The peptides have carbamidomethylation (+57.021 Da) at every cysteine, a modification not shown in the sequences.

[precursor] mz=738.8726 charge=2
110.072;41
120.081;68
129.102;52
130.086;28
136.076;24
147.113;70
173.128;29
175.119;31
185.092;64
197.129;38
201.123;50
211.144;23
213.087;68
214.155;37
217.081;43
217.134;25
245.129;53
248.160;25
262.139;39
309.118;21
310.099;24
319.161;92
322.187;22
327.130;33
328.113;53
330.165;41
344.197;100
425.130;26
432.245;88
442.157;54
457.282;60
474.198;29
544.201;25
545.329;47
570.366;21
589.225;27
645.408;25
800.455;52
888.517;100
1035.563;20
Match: DPDNFPFVILGN(+0.98)K
Probability: 0.98
Formula: C69H101N15O21 | Calculated monoisotopic mass: 1475.7296 Da | Error: +0.7 ppm | Share of listed intensity explained: 69% | Order taken from the database: D1-P2, P6-V8
Ion assignments: imm. F at 120.081 | y1-18 at 129.102 | y1-17 at 130.086 | y1 at 147.113 | a2 at 185.092 | b2 at 213.087 | int(FP-28) at 217.134 | int(FP) at 245.129 | y2 at 262.139 | b3-18 at 310.099 | y3 at 319.161 | int(PDN) at 327.130 | b3 at 328.113 | int(PFV) at 344.197 | b4-17 at 425.130 | y4 at 432.245 | b4 at 442.157 | int(PFVI) at 457.282 | int(PDNF) at 474.198 | y5 at 545.329 | int(PFVIL) at 570.366 | b5 at 589.225 | y8 at 888.517

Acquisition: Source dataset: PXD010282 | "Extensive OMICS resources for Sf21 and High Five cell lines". The study's record names Spodoptera frugiperda and Trichoplusia ni. The sample: strain: Sf21; material: cells; extract: tryptic peptides, high pH reversed-phase prefractionated; method: MaxQuant Andromeda peak list, HCD FTMS. Protease: trypsin. The software merged each recognised isotope cluster into one peak at charge 1.